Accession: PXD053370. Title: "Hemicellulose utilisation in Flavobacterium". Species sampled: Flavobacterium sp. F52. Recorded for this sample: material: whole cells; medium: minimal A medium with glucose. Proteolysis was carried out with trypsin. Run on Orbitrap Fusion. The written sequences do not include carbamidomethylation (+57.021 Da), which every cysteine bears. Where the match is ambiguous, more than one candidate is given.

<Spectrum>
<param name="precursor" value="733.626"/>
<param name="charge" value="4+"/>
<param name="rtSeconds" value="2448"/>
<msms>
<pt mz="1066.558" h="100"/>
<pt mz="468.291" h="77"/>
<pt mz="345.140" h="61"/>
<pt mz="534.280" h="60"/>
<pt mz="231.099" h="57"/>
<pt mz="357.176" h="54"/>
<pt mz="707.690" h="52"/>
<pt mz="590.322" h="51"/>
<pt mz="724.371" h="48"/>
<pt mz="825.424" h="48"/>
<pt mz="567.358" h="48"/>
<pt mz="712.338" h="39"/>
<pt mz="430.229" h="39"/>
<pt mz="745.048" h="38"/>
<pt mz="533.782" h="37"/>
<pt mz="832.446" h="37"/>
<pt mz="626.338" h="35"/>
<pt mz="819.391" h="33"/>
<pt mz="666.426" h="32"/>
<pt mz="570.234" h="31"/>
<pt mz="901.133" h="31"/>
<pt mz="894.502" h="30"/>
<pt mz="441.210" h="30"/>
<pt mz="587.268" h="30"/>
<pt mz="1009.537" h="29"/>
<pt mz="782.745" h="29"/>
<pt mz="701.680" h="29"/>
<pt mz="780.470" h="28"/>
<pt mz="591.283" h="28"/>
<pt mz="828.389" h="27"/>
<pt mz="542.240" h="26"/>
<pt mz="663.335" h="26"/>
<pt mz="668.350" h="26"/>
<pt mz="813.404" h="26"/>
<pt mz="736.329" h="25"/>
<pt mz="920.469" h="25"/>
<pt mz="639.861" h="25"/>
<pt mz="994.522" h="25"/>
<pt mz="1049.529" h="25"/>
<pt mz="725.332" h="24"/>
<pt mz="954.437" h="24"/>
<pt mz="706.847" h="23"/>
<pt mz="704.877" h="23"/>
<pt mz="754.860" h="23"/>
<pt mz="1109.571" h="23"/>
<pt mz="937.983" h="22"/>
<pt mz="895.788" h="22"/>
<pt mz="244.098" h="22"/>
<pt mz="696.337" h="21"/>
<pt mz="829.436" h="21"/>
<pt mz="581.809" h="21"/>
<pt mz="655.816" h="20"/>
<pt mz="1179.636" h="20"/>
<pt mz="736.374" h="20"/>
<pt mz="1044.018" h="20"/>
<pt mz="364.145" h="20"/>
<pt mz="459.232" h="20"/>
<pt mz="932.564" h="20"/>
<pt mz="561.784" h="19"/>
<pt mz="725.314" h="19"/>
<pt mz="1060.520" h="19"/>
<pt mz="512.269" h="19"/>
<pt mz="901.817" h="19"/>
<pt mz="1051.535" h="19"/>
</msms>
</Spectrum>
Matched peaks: 468.29 [y4] | 567.36 [y5 +V] | 666.43 [y6 +V] | 780.47 [y7 +N] | 894.50 [y8 +N] | 1009.54 [y9 +D] | 1066.56 [y10 +G] | 533.78 [y10^2] | 1179.64 [y11 +L] | 590.32 [y11^2] | 639.86 [y12^2 +V] | 994.52 [y18^2] | 663.34 [y18^3] | 825.42 [y22^3] | 901.13 [y24^3 +NI] | 231.10 [b2 +TE] | 345.14 [b3 +N] | 587.27 [b5 +IE] | 655.82 [b11^2] | 1049.53 [y10-17] | 581.81 [y11-17^2] | 1051.54 [y19-17^2] | 570.23 [b5-17] | 357.18 [int ENI]
Putative peptide: TENIEILMNHDTLEVLGDNNVVHAIK (confidence 99%)
Chemical formula: C126H207N35O43S
Calculated mass: 2930.4808 Da
Explained intensity: 46%
Bonds covered: 15 of 25
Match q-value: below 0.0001
Observed mass: 2930.475 Da